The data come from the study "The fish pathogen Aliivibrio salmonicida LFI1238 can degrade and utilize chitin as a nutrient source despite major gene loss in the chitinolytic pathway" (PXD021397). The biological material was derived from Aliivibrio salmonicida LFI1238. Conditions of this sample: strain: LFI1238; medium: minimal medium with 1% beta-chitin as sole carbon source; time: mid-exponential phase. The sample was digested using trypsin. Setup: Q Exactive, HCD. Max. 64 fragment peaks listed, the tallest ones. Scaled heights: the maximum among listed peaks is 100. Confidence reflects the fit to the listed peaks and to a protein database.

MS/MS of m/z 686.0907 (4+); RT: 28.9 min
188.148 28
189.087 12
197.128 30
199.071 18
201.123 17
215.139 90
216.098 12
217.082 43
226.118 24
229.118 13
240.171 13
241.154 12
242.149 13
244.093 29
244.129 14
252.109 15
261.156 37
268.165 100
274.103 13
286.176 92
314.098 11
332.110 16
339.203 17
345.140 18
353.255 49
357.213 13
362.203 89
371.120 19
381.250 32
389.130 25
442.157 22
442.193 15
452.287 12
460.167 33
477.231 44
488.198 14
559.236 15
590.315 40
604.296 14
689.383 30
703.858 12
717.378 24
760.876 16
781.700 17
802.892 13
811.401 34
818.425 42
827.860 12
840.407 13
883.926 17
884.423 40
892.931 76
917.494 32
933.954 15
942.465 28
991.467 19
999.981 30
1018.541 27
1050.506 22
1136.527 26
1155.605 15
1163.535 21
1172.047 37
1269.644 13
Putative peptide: ALTIAGDTDVYTNHNHTVEVLDTNK [high, 99%]
Chemical formula: C117H185N33O43; Backbone bonds with an ion: 20 of 24; Protein match: ATP-dependent protease subunit HslV (hslV, B6EMM0); Location: 152-176; Taxon: Aliivibrio salmonicida
Ion assignments:
189.087,internal-DT-CO
197.128,internal-LT-H2O
199.071,internal-DT-H2O
201.123,internal-TV
215.139,internal-LT
216.098,internal-TN
217.082,internal-DT
229.118,internal-VE
242.149,internal-IAG
244.093,internal-AGD
244.129,y(2)-NH3
252.109,internal-NH
261.156,y(2)
268.165,b(3)-H2O
274.103,internal-GDT
286.176,b(3)
314.098,internal-DTD-H2O
332.110,internal-DTD
345.140,internal-AGDT
362.203,y(3)
381.250,b(4)-H2O
389.130,internal-GDTD
452.287,b(5)-H2O
477.231,y(4)
590.315,y(5)
689.383,y(6)
703.858,y(12)²⁺
760.876,y(13)²⁺
781.700,y(21)³⁺
802.892,y(14)-NH3²⁺
811.401,y(14)²⁺
818.425,y(7)
840.407,b(9)-H2O
883.926,y(15)-H2O²⁺
884.423,y(15)-NH3²⁺
892.931,y(15)²⁺
917.494,y(8)
933.954,y(16)-NH3²⁺
942.465,y(16)²⁺
991.467,y(17)-NH3²⁺
999.981,y(17)²⁺
1018.541,y(9)
1050.506,y(18)²⁺
1136.527,y(20)²⁺
1155.605,y(10)
1163.535,y(21)-NH3²⁺
1172.047,y(21)²⁺
1269.644,y(11)